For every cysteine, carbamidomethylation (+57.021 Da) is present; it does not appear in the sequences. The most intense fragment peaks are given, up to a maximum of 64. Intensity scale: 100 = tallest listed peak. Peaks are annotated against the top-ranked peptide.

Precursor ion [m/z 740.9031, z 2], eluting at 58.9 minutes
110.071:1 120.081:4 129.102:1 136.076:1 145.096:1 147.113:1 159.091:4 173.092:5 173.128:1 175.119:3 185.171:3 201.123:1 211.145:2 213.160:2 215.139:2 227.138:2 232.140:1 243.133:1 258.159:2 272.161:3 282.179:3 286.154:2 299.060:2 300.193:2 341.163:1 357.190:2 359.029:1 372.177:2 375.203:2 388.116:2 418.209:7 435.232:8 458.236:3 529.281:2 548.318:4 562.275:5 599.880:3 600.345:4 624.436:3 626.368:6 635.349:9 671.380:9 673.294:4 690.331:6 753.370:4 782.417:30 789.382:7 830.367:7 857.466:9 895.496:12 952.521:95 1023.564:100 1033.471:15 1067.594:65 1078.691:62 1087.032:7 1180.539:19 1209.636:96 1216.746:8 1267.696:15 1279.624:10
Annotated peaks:
175.119 y1 +R
435.232 y3 +PY
548.318 y4 +L
635.349 y5 +S
782.417 y6 +F
895.496 y7 +L
952.521 y8 +G
1023.564 y9 +A
1209.636 y10 +W
173.092 b2 +TA
272.161 b3 +V
458.236 b4 +W
529.281 b5 +A
418.209 y3-17
145.096 a2
173.128 internal-SL-28
201.123 internal-SL
211.145 internal-LP
258.159 internal-VW-28
286.154 internal-VW
357.190 internal-AVW
120.081 immonium F
136.076 immonium Y
159.091 immonium W
Candidates, best first: {"TAVWAGLFSLPYR": "near certain"}
Chemical formula: C72H105N17O17; Calculated monoisotopic mass: 1479.7874 Da; Error: +2.8 ppm; From protein: Glycolipid transfer protein domain-containing protein (PPAR00522_LOCUS17107, A0A7S0VAD0); Protein positions: 141-153

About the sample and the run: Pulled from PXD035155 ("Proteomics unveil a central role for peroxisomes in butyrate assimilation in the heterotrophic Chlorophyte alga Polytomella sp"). In terms of species, the sample is from Polytomella sp. SAG 198.80. Recorded for this sample: strain: SAG 198.80; material: cells; medium: HAP medium with acetate (1 gC/L); time: exponential growth phase. Enzymatic digestion was performed using trypsin. The mass spectrometer was Q Exactive HF.